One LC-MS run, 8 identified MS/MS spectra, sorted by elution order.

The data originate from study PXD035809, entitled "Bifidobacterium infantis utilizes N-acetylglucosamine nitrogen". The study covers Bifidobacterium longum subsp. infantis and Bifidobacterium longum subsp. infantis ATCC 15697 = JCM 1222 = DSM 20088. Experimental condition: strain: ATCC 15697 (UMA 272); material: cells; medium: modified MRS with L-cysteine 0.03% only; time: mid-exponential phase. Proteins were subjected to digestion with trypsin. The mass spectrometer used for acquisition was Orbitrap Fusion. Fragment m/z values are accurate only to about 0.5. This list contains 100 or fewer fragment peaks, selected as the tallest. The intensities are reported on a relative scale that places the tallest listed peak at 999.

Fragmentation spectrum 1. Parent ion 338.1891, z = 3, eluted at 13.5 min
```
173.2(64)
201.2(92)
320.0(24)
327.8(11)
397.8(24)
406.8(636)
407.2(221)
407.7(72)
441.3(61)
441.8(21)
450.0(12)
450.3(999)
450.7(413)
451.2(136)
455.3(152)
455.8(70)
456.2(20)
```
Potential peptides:
#1 ISGTPERPR, probability 99%
Formula: C42H73N15O14
Matched intensity: 62%
Protein's organism: Bifidobacterium longum
Stretches of unproven order: G3-R9
Fragment annotation: [(450.3, "y8^2"), (406.8, "y7^2"), (201.2, "b2"), (173.2, "a2"), (441.3, "y8-H2O^2"), (397.8, "y7-H2O^2")]

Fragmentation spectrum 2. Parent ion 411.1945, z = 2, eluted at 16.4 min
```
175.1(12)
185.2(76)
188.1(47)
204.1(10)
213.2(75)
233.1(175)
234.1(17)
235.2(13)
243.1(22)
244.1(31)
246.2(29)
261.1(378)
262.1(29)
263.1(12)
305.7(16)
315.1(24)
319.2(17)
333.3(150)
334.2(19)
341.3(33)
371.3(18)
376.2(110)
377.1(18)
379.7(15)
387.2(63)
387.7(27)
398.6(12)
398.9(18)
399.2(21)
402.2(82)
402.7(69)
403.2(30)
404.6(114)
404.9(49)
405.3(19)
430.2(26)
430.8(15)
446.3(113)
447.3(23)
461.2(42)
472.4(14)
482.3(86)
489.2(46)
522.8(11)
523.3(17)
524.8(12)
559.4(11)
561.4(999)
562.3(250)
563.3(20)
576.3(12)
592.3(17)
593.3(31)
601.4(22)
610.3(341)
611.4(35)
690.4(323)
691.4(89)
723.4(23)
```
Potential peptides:
#1 MEDLSAR, probability 99%
Formula: C32H56N10O13S
Matched intensity: 65%
Protein's organism: Bifidobacterium longum
Stretches of unproven order: A6-R7
Fragment annotation: [(561.4, "y5"), (261.1, "b2"), (690.4, "y6"), (562.3, "y5 M+1"), (233.1, "a2"), (333.3, "y3"), (446.3, "y4"), (376.2, "b3"), (691.4, "y6 M+1"), (402.2, "precursor-H2O^2"), (489.2, "b4"), (461.2, "a4"), (246.2, "y2"), (315.1, "y3-H2O"), (447.3, "y4 M+1"), (243.1, "b2-H2O"), (377.1, "b3 M+1")]

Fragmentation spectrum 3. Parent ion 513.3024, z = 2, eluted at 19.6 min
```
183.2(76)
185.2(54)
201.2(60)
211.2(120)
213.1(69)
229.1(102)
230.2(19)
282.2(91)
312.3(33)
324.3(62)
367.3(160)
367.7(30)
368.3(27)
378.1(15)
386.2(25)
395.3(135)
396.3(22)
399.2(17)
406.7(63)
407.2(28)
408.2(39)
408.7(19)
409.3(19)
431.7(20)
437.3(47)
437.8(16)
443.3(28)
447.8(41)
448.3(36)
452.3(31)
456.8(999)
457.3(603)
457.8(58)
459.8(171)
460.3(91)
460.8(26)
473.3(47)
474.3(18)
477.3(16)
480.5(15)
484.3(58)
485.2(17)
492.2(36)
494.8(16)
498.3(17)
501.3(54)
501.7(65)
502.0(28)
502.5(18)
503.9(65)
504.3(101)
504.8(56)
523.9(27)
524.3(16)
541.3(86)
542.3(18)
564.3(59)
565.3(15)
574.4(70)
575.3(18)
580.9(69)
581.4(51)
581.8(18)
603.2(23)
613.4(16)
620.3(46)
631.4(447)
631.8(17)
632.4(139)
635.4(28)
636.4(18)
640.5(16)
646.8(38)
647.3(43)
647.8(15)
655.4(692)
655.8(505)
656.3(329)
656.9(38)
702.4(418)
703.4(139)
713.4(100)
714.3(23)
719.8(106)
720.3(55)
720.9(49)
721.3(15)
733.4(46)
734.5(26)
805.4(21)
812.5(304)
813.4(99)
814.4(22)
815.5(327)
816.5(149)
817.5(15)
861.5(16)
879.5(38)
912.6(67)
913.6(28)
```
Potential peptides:
#1 IPLAGTSPAAK, probability 99%
Formula: C46H80N12O14
Matched intensity: 40%
Protein's organism: Bifidobacterium longum
Stretches of unproven order: P8-A10
Fragment annotation: [(456.8, "y10^2"), (631.4, "y7"), (702.4, "y8"), (815.5, "y9"), (367.3, "a4"), (816.5, "y9 M+1"), (703.4, "y8 M+1"), (395.3, "b4"), (211.2, "b2"), (504.3, "precursor-H2O^2"), (183.2, "a2"), (574.4, "y6"), (912.6, "y10"), (324.3, "b3"), (201.2, "y2-NH3"), (473.3, "y5"), (879.5, "b10"), (452.3, "b5"), (913.6, "y10 M+1"), (386.2, "y4"), (396.3, "b4 M+1"), (474.3, "y5 M+1"), (575.3, "y6 M+1")]

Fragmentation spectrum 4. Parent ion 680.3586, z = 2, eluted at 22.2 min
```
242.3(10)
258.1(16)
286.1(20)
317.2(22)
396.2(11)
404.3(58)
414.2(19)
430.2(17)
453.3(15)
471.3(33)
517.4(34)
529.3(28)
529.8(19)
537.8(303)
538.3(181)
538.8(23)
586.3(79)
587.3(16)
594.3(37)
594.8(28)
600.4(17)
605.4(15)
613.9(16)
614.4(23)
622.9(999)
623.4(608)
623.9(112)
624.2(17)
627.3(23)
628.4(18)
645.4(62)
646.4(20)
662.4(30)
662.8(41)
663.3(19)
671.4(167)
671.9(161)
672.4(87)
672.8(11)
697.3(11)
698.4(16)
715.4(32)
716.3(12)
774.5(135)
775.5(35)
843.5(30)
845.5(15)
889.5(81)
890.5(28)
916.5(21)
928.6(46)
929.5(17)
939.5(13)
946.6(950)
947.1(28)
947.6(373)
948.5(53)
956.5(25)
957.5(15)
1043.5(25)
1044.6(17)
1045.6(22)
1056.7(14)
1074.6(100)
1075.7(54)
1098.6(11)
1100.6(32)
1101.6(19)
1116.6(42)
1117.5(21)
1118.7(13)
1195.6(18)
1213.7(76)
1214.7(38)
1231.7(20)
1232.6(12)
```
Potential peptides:
#1 DGLKGDEQLSGLK, probability 99%
Formula: C57H98N16O22
Matched intensity: 60%
Protein's organism: Bifidobacterium longum
Stretches of unproven order: none
Fragment annotation: [(622.9, "y12^2"), (946.6, "y9"), (537.8, "y10^2"), (671.4, "precursor-H2O^2"), (774.5, "y7"), (1074.6, "y10"), (889.5, "y8"), (586.3, "b6"), (1213.7, "b12"), (645.4, "y6"), (404.3, "y4"), (1075.7, "y10 M+1"), (1214.7, "b12 M+1"), (594.3, "y11^2"), (775.5, "y7 M+1"), (517.4, "y5"), (471.3, "b5"), (1100.6, "b11"), (715.4, "b7"), (843.5, "b8"), (890.5, "y8 M+1"), (1043.5, "b10"), (956.5, "b9"), (317.2, "y3"), (646.4, "y6 M+1"), (1101.6, "b11 M+1"), (1044.6, "b10 M+1"), (587.3, "b6 M+1"), (957.5, "b9 M+1"), (716.3, "b7 M+1")]

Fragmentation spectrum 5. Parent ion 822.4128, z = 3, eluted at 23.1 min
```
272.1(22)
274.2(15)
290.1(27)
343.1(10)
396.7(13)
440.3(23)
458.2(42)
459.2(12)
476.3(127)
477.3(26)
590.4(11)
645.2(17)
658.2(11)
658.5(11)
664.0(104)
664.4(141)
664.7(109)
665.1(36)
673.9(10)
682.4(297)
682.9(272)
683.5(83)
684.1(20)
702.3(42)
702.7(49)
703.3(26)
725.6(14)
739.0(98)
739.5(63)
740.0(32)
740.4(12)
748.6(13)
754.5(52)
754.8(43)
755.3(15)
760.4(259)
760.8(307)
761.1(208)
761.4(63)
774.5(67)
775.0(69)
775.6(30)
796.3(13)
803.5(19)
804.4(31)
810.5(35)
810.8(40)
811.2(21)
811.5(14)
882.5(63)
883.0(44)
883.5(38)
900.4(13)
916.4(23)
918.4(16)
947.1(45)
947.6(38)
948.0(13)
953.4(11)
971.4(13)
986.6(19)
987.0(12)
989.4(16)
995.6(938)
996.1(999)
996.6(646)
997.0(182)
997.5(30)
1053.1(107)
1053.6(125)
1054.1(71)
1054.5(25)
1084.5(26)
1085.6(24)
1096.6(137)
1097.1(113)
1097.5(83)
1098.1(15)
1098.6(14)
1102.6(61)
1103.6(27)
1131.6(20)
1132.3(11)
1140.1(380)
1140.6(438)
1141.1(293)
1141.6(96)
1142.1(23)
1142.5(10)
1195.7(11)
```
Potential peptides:
#1 SVSSDPEESALPSSGAATPVRPAPR, probability 99%
Formula: C103H169N31O39
Matched intensity: 35%
Protein's organism: Bifidobacterium longum
Stretches of unproven order: S1-V2, S4-D5, E8-A10, P12-R21, P22-A23, P24-R25
Fragment annotation: [(995.6, "y20^2"), (1140.1, "y23^2"), (760.8, "y23^3"), (682.4, "y14^2"), (664.4, "y20^3"), (1096.6, "y22^2"), (476.3, "b5"), (1053.1, "y21^2 or b22-H2O^2"), (739.0, "y15^2"), (882.5, "y18^2"), (1102.6, "b11"), (947.1, "y19^2"), (458.2, "b5-H2O"), (702.3, "b7"), (1103.6, "b11 M+1"), (477.3, "b5 M+1"), (1084.5, "b11-H2O"), (440.3, "y4"), (272.1, "y2"), (459.2, "b5-H2O M+1")]

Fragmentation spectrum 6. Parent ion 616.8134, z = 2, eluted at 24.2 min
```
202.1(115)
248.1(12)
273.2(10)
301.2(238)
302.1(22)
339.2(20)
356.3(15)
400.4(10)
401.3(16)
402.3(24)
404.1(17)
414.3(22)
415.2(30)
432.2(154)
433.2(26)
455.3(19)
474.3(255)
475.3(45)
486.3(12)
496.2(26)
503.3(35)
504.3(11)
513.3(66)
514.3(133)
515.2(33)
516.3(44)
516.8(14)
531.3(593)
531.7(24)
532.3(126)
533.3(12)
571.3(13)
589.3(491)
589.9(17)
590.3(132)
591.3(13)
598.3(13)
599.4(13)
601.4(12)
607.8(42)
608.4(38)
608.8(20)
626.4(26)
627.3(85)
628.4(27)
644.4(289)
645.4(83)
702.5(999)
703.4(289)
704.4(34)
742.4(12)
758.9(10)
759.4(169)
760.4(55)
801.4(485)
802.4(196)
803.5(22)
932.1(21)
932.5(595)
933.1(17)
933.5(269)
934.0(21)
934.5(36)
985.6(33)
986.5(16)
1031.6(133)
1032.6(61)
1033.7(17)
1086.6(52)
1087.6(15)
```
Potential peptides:
#1 SNVMVIDPETK, probability 99%
Formula: C52H89N13O19S
Matched intensity: 84%
Protein's organism: Bifidobacterium longum
Stretches of unproven order: S1-N2, P8-E9
Fragment annotation: [(702.5, "y6"), (932.5, "y8"), (531.3, "b5"), (589.3, "y5"), (801.4, "y7"), (644.4, "b6"), (703.4, "y6 M+1"), (474.3, "y4"), (301.2, "b3"), (802.4, "y7 M+1"), (759.4, "b7"), (432.2, "b4"), (1031.6, "y9"), (514.3, "b5-NH3"), (202.1, "b2"), (627.3, "b6-NH3"), (645.4, "b6 M+1"), (513.3, "b5-H2O"), (1032.6, "y9 M+1"), (760.4, "b7 M+1"), (1086.6, "b10"), (475.3, "y4 M+1"), (516.3, "y9^2"), (503.3, "a5"), (515.2, "b5-NH3 M+1"), (985.6, "b9"), (415.2, "b4-NH3"), (628.4, "b6-NH3 M+1"), (626.4, "b6-H2O"), (433.2, "b4 M+1"), (414.3, "b4-H2O"), (986.5, "b9 M+1"), (1087.6, "b10 M+1")]

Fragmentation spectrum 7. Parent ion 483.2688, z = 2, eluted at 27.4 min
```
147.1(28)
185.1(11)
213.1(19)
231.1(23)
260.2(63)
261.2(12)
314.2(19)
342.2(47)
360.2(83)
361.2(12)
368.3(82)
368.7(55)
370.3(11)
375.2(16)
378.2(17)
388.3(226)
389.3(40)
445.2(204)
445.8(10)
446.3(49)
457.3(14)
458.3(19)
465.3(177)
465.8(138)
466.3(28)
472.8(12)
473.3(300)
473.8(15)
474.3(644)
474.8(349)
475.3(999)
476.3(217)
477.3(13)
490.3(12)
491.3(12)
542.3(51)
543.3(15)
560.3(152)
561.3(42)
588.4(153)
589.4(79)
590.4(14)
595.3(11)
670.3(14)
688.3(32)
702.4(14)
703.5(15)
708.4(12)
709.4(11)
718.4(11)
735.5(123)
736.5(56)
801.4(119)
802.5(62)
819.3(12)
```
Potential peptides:
#1 ETFLSQLK, probability 99%
Formula: C44H72N10O14
Matched intensity: 69%
Stretches of unproven order: E1-T2
Fragment annotation: [(475.3, "y4"), (474.3, "precursor-H2O^2"), (473.3, "b4-H2O"), (388.3, "y3"), (476.3, "y4 M+1"), (588.4, "y5"), (560.3, "b5-H2O"), (735.5, "y6"), (801.4, "b7-H2O"), (360.2, "b3-H2O"), (368.3, "y6^2"), (589.4, "y5 M+1"), (260.2, "y2"), (736.5, "y6 M+1"), (389.3, "y3 M+1"), (688.3, "b6-H2O"), (147.1, "y1"), (231.1, "b2"), (361.2, "b3-H2O M+1")]

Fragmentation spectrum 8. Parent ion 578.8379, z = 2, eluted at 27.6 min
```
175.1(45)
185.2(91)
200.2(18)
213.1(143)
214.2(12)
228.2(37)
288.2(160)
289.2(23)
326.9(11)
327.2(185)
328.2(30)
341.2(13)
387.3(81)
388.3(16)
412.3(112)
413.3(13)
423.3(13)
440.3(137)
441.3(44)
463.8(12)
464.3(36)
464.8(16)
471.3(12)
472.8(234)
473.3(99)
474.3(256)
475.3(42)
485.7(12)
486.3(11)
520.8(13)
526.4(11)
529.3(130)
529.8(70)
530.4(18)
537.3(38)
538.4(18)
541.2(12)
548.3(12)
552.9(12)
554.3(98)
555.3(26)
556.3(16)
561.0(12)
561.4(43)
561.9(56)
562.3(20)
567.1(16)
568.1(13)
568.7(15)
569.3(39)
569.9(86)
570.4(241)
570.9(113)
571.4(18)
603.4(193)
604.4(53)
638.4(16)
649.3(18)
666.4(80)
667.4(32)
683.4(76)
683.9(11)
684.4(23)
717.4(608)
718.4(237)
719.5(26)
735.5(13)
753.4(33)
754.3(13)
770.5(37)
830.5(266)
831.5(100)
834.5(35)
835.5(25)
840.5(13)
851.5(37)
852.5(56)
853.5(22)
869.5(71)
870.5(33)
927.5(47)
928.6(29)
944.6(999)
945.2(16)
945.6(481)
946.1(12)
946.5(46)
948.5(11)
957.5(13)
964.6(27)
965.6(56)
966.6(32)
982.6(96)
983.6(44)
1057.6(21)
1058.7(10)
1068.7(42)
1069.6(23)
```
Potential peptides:
#1 VLNLNESVIR, probability 99%
Formula: C50H89N15O16
Matched intensity: 73%
Protein's organism: Bifidobacterium longum
Stretches of unproven order: none
Fragment annotation: [(944.6, "y8"), (717.4, "y6"), (830.5, "y7"), (474.3, "y4"), (718.4, "y6 M+1"), (472.8, "y8^2"), (603.4, "y5"), (327.2, "b3"), (288.2, "y2"), (213.1, "b2"), (440.3, "b4"), (529.3, "y9^2"), (412.3, "a4"), (831.5, "y7 M+1"), (554.3, "b5"), (982.6, "b9"), (185.2, "a2"), (569.9, "precursor-H2O^2"), (387.3, "y3"), (666.4, "b6-NH3"), (683.4, "b6"), (869.5, "b8"), (965.6, "b9-NH3"), (852.5, "b8-NH3"), (604.4, "y5 M+1"), (927.5, "y8-NH3"), (175.1, "y1"), (441.3, "b4 M+1"), (983.6, "b9 M+1"), (475.3, "y4 M+1"), (537.3, "b5-NH3"), (770.5, "b7"), (851.5, "b8-H2O"), (870.5, "b8 M+1"), (753.4, "b7-NH3"), (966.6, "b9-NH3 M+1"), (667.4, "b6-NH3 M+1"), (928.6, "y8-NH3 M+1"), (964.6, "b9-H2O"), (555.3, "b5 M+1"), (853.5, "b8-NH3 M+1"), (1057.6, "y9"), (388.3, "y3 M+1"), (754.3, "b7-NH3 M+1"), (1058.7, "y9 M+1")]